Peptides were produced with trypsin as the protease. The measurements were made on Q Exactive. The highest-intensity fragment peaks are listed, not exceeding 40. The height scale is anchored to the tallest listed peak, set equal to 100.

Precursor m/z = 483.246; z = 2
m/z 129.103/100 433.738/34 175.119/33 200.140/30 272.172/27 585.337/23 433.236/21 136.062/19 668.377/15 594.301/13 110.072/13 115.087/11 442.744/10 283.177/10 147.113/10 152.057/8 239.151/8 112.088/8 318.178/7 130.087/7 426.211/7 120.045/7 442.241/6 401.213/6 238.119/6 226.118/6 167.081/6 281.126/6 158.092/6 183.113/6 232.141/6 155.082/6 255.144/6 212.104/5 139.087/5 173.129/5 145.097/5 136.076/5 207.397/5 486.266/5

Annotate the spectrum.
y1-18 at 129.10, b2 at 200.14, y6 at 585.34, y7-98 at 668.38, b3-98 at 283.18, y1 at 147.11, y3 at 318.18, y1-17 at 130.09, b2-17 at 183.11

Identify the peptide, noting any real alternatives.
AKT[Phospho]PGLGNK
Match probability: 99%